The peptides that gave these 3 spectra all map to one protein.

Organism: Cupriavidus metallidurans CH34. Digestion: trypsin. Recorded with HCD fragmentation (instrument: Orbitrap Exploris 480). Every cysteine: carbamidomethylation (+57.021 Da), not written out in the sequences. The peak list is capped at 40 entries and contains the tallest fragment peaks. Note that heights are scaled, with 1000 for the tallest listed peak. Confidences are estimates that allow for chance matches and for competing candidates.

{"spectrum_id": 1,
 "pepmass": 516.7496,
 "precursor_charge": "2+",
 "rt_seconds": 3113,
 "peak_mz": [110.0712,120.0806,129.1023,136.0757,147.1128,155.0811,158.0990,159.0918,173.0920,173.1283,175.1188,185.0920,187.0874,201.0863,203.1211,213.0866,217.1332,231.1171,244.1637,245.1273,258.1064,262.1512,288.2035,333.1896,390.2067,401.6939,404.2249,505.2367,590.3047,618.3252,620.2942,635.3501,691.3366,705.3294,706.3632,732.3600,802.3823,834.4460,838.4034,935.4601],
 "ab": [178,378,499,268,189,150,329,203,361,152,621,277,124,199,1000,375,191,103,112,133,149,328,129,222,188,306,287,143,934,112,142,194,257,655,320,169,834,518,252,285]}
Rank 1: MVPDWAASR 0.99
Annotation: 175.1188 y1, 262.1512 y2, 333.1896 y3, 404.2249 y4, 590.3047 y5, 705.3294 y6, 802.3823 y7, 401.6939 y7++, 231.1171 b2, 245.1273 y2-NH3, 203.1211 a2, 185.0920 int(PD-CO), 213.0866 int(PD), 159.0918 W immonium

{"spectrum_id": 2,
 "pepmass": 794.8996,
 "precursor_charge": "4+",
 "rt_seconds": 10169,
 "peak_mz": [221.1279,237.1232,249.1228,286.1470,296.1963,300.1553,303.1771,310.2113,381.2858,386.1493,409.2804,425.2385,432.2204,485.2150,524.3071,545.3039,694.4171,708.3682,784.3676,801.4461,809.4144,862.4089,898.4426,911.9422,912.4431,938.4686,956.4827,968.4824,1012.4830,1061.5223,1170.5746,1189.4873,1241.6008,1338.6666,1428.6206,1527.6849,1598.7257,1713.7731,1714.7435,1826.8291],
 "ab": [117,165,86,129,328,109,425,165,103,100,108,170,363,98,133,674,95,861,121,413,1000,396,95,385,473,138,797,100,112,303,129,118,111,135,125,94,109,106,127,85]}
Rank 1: VPVIN[+0.9840]GLTNEYHPCQVLADVFTYIEQR 0.95
Annotation: 303.1771 y2, 432.2204 y3, 545.3039 y4, 708.3682 y5, 809.4144 y6, 956.4827 y7, 1170.5746 y9, 296.1963 b3, 409.2804 b4, 524.3071 b5, 694.4171 b7, 1338.6666 b12, 862.4089 b15++, 911.9422 b16++, 968.4824 b17++, 1061.5223 b19++, 286.1470 y2-NH3, 938.4686 y7-H2O, 381.2858 a4, 221.1279 int(FT-CO), 249.1228 int(FT), 300.1553 int(LAD), 310.2113 int(PVI), 386.1493 int(PCQ), 425.2385 int(PVIN[+0.9840]), 485.2150 int(PCQV), 912.4431 b16++ M+1

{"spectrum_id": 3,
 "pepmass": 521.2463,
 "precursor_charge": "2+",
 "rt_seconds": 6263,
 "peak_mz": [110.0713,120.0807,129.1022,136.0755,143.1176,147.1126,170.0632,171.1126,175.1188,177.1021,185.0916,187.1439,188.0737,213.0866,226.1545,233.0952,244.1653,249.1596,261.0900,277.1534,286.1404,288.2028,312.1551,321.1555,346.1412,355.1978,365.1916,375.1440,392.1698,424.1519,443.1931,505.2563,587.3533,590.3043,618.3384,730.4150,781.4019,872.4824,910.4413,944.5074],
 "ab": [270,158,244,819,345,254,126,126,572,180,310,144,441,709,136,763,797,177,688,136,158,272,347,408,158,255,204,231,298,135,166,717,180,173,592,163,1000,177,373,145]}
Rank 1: MEYLLCGR 0.99
Annotation: 175.1188 y1, 392.1698 y3, 505.2563 y4, 618.3384 y5, 781.4019 y6, 910.4413 y7, 261.0900 b2, 424.1519 b3, 375.1440 y3-NH3, 233.0952 a2, 249.1596 int(YL-CO), 277.1534 int(YL), 136.0755 Y immonium

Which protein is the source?
Ornithine carbamoyltransferase (argF, Q1LJA1).

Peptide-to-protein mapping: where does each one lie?
VPVINGLTNEYHPCQVLADVFTYIEQR (123-149), MVPDWAASR (195-203), MEYLLCGR (299-306).

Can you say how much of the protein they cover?
44 of 307 residues (14%).